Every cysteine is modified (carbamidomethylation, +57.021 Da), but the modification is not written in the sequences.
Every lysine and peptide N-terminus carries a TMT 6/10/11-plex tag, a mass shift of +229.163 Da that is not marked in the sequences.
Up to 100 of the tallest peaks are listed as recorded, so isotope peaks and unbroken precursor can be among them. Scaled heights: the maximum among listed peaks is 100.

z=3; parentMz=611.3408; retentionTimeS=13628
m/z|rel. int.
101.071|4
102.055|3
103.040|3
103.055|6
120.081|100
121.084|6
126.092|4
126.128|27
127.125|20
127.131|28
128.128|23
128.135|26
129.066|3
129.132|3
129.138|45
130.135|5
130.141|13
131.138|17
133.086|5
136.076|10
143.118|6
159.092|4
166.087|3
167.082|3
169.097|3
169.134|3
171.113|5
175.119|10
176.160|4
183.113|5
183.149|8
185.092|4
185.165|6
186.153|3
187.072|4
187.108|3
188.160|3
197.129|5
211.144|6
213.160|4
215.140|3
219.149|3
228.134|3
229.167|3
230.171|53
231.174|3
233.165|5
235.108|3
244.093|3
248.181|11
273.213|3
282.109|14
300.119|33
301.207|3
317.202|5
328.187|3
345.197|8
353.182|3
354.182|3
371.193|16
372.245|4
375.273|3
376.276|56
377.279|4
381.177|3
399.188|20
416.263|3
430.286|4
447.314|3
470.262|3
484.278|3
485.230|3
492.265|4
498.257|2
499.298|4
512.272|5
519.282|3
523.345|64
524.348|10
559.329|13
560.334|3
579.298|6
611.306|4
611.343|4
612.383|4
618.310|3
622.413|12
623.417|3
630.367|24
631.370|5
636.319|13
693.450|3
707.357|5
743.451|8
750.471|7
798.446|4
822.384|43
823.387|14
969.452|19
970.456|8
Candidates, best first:
1. DFSGADFLGAVFK, very strong, 99%
Precursor mass error: +4.6 ppm; Matched intensity: 67%; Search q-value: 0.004; Source protein: Apple domain-containing protein (EMIHUDRAFT_97208, R1B7V8); Peptide ends: one end was not made by the enzyme; Order taken from the database: none
What each peak is: 101.071 is internal-GA-CO, 120.081 is immonium F, 121.084 is immonium F+i, 126.128 is tag reporter, 127.125 is tag reporter, 127.131 is tag reporter, 128.128 is tag reporter, 128.135 is tag reporter, 129.066 is internal-GA, 129.132 is tag reporter, 129.138 is tag reporter, 130.135 is tag reporter, 130.141 is tag reporter, 131.138 is tag reporter, 143.118 is internal-LG-CO, 171.113 is internal-LG, 187.072 is internal-AD, 228.134 is internal-GAV, 230.171 is whole tag, 231.174 is whole tag+i, 235.108 is internal-FS, 244.093 is internal-GAD, 317.202 is a1, 345.197 is b1, 376.276 is y1, 377.279 is y1+i, 492.265 is b2, 523.345 is y2, 524.348 is y2+i, 579.298 is b3, 618.310 is b4-H2O, 622.413 is y3, 623.417 is y3+i, 636.319 is b4, 693.450 is y4, 707.357 is b5, 750.471 is y5, 822.384 is b6, 823.387 is b6+i, 969.452 is b7, 970.456 is b7+i

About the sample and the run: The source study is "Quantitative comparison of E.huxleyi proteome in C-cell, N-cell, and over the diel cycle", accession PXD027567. Sample source (organism): Emiliania huxleyi. Digestion protease: trypsin. Mass spectrometer: Q Exactive HF. Fragmentation method: HCD.